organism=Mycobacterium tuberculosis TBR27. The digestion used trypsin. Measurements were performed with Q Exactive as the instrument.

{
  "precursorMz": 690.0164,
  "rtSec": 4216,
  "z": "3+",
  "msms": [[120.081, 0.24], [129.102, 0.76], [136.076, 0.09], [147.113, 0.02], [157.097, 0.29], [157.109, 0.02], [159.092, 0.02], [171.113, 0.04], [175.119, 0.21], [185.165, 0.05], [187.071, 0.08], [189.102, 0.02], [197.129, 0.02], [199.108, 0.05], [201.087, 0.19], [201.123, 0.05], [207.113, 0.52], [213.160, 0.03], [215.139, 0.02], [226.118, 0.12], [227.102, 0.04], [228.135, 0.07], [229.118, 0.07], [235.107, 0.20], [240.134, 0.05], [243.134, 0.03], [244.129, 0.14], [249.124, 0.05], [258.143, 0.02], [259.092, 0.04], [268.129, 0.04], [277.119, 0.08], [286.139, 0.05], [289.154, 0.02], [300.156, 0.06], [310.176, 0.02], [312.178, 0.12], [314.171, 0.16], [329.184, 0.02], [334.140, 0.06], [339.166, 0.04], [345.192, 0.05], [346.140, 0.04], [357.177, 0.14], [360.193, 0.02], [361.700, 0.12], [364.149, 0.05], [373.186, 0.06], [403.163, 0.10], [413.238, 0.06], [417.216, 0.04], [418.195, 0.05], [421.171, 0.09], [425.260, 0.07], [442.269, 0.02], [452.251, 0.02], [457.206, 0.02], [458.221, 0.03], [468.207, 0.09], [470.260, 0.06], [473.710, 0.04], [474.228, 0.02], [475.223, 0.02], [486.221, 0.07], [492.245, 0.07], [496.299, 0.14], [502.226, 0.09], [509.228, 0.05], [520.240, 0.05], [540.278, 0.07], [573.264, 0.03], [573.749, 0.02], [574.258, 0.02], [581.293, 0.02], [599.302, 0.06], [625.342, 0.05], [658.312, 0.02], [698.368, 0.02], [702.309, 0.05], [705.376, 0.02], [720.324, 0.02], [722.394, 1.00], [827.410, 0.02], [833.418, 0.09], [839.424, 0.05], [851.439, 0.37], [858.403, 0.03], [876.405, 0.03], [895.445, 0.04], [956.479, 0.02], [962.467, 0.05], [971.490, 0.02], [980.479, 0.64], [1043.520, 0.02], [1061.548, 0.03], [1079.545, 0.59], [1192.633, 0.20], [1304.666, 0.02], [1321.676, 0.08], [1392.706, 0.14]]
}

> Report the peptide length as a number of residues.
A total of 19 residues.

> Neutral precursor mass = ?
Applying (m/z − 1.00728) × 3 yields 2067.027 Da.

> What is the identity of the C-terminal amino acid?
Arginine, i.e. R.

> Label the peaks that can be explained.
120.081	Imm-F
129.102	a2
157.097	b2
157.109	y1-H2O
171.113	int. VA
175.119	y1
185.165	int. IV-CO
187.071	int. EG
199.108	int. EP-CO
201.087	int. AE
201.123	int. VE-CO
207.113	int. SF-CO
213.160	int. IV
215.139	int. EI-CO
226.118	b3-H2O
227.102	int. EP
228.135	int. GVA
229.118	int. VE
235.107	int. SF
243.134	int. EI
244.129	b3
249.124	int. FE-CO
259.092	int. EE
268.129	int. EGV-H2O
277.119	int. FE
286.139	int. EGV
300.156	int. VAE
312.178	y2
314.171	int. AEI
334.140	int. FEG
346.140	int. SFE-H2O
357.177	int. EGVA
361.700	y6++
364.149	int. SFE
373.186	b4-H2O
413.238	int. VAEI
417.216	y7-H2O++
421.171	int. SFEG
425.260	y3
492.245	a5
496.299	y4
502.226	b5-H2O
520.240	b5
540.278	y9++
625.342	y5
722.394	y6
839.424	y15++
851.439	y7
858.403	b9-H2O
876.405	b9
956.479	y17++
962.467	y8-H2O
971.490	b10-H2O
980.479	y8
1079.545	y9
1192.633	y10
1321.676	y11
1392.706	y12

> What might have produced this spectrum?
GVSFEGVAEIVEEPEALHR [high]

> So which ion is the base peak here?
The peak at m/z 722.394 is y6: the last 6 residues (PEALHR), charge 1+.

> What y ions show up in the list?
y1, y2, y3, y4, y5, y6, y7, y8, y9, y10, y11, y12, y15 and y17.

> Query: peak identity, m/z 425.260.
m/z 425.260 is due to y3, that is, the last 3 residues (LHR), charge 1+.